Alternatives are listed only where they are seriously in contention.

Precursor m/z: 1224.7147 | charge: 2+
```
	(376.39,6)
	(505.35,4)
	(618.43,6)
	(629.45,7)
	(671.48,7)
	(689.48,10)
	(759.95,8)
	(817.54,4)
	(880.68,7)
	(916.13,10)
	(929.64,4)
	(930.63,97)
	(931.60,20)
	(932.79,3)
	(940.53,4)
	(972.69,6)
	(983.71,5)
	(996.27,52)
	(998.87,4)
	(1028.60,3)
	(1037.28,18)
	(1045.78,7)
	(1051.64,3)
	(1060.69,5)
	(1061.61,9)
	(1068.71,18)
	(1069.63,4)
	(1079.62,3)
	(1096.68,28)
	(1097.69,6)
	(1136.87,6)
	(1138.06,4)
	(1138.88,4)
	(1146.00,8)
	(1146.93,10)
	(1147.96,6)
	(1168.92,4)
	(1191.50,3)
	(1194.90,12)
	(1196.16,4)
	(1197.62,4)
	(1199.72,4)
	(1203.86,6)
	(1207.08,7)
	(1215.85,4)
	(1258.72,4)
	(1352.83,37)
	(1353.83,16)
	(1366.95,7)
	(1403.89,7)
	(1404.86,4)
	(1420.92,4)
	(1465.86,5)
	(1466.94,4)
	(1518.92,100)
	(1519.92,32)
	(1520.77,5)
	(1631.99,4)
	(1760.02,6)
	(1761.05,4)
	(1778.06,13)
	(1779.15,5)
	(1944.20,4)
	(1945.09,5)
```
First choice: [TMT6plex]-VEGRPGASLPPLDLQALEK[TMT6plex], almost certain, 99%
Modified residues: a TMT 6/10/11-plex tag on the N-terminus and a TMT 6/10/11-plex tag on K19 | Formula: C104[13C]8H188N26[15N]2O32 | Stretches of unproven order: G3-R4, P5-S8, P10-L12
Peak identities:
```
	(376.39,6) = y1
	(505.35,4) = y2
	(618.43,6) = y3
	(629.45,7) = unknown
	(671.48,7) = unknown
	(689.48,10) = y4
	(759.95,8) = b13²⁺
	(817.54,4) = y5
	(880.68,7) = unknown
	(916.13,10) = b16²⁺
	(929.64,4) = unknown
	(930.63,97) = y6
	(931.60,20) = y6 13C
	(932.79,3) = unknown
	(940.53,4) = unknown
	(972.69,6) = unknown
	(983.71,5) = b8
	(996.27,52) = y17²⁺
	(998.87,4) = unknown
	(1028.60,3) = y7-NH3
	(1037.28,18) = b18²⁺
	(1045.78,7) = y7
	(1051.64,3) = y18-H2O²⁺
	(1060.69,5) = y18²⁺
	(1061.61,9) = unknown
	(1068.71,18) = a9
	(1069.63,4) = unknown
	(1079.62,3) = b9-NH3
	(1096.68,28) = b9
	(1097.69,6) = b9 13C
	(1136.87,6) = unknown
	(1138.06,4) = unknown
	(1138.88,4) = unknown
	(1146.00,8) = unknown
	(1146.93,10) = unknown
	(1147.96,6) = unknown
	(1168.92,4) = unknown
	(1191.50,3) = unknown
	(1194.90,12) = unknown
	(1196.16,4) = unknown
	(1197.62,4) = unknown
	(1199.72,4) = unknown
	(1203.86,6) = unknown
	(1207.08,7) = unknown
	(1215.85,4) = parent-H2O²⁺
	(1258.72,4) = unknown
	(1352.83,37) = y10
	(1353.83,16) = y10 13C
	(1366.95,7) = unknown
	(1403.89,7) = b12
	(1404.86,4) = b12 13C
	(1420.92,4) = unknown
	(1465.86,5) = y11
	(1466.94,4) = y11 13C
	(1518.92,100) = b13
	(1519.92,32) = b13 13C
	(1520.77,5) = unknown
	(1631.99,4) = b14
	(1760.02,6) = unknown
	(1761.05,4) = unknown
	(1778.06,13) = y15
	(1779.15,5) = y15 13C
	(1944.20,4) = b17
	(1945.09,5) = b17 13C
```

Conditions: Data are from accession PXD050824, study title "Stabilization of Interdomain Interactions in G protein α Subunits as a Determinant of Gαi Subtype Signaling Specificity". Sample origin: Homo sapiens. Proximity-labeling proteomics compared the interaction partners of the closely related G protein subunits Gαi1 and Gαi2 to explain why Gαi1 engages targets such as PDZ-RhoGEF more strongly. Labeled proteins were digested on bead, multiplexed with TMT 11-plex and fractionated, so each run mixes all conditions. Peptides were produced with trypsin as the protease. Precursors were fragmented using CID; instrument: Orbitrap Fusion. Low-resolution MS/MS; allow 0.5 m/z on fragment masses.